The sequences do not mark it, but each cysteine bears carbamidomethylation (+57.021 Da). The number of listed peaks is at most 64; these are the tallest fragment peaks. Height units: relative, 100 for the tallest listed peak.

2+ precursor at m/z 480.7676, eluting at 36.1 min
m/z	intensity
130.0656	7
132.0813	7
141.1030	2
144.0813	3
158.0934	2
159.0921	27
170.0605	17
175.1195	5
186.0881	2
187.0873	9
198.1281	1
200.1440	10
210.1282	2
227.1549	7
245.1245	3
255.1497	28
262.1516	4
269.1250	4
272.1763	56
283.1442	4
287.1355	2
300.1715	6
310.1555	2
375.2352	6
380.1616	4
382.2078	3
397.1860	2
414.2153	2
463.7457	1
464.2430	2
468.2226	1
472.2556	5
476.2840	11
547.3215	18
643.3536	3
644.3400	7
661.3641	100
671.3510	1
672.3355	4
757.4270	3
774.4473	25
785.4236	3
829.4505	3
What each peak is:
* 175.1195 = y1 +R
* 262.1516 = y2 +S
* 375.2352 = y3 +I
* 476.2840 = y4 +T
* 547.3215 = y5 +A
* 661.3641 = y6 +N
* 774.4473 = y7 +I
* 300.1715 = b2 +WI
* 414.2153 = b3 +N
* 158.0934 = y1-NH3
* 245.1245 = y2-NH3
* 643.3536 = y6-H2O
* 644.3400 = y6-NH3
* 757.4270 = y7-NH3
* 397.1860 = b3-NH3
* 468.2226 = b4-NH3
* 272.1763 = a2
* 472.2556 = precursor-NH3(2+)
* 186.0881 = internal NA
* 269.1250 = internal NAT-H2O
* 287.1355 = internal NAT
* 159.0921 = imm. W
Peptide call: WINATISR (99%)
Modifications: none
Formula: C43H69N13O12
Theoretical neutral mass: 959.5189 Da
Error: +1.9 ppm
Intensity explained: 71%
Bonds covered: 7 of 7
Protein match: Serine protease 48 (PRSS48, Q7RTY5)
Residues: 261-268
Precursor neutral mass: 959.521 Da
Order not shown by the fragments: none

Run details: The sample derives from Homo sapiens. Proteins were digested with trypsin. Precursor fragmentation: HCD.